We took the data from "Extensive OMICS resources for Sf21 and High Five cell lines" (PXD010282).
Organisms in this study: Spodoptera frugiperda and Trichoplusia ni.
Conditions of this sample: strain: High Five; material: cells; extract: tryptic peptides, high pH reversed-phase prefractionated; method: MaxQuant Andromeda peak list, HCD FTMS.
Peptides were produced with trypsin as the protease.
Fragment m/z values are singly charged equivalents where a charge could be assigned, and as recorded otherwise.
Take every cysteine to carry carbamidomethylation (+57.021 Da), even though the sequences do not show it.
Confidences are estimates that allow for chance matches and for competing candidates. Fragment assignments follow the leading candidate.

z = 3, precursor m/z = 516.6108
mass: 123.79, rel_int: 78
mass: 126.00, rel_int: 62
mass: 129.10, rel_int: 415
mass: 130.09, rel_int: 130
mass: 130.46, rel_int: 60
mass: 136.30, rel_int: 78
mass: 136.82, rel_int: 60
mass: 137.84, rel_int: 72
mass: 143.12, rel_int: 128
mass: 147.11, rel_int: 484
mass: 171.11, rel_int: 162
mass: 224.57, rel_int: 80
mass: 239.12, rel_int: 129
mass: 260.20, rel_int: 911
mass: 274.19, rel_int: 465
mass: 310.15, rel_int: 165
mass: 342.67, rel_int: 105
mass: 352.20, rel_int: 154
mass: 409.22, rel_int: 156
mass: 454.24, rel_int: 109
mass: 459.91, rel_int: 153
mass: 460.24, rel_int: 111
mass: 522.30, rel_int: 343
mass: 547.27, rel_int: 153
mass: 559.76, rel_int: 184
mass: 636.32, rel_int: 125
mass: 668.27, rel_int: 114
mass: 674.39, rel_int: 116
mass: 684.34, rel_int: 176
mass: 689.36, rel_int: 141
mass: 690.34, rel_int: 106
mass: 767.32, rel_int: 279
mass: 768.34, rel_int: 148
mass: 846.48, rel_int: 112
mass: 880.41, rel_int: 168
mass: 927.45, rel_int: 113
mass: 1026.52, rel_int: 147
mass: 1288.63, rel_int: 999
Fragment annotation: y1+ = 147.11; y2+ = 260.20; y5+ = 547.27; y6+ = 684.34; y6++ = 342.67; y9+ = 927.45; y10+ = 1026.52; y13++ = 689.36; y13+++ = 459.91; b2+ = 171.11; b4+ = 409.22; b5+ = 522.30; b13+ = 1288.63; y1-H2O+ = 129.10; y1-NH3+ = 130.09; b7-H2O+ = 674.39; b9-H2O+ = 846.48; a2+ = 143.12; internal-TH = 239.12; internal-ATH = 310.15
Likeliest peptide: VATHIVATAHDGDIK
P(correct): 99%
Calculated monoisotopic mass: 1546.8104 Da
Intensity explained: 68%
Precursor neutral mass: 1546.811 Da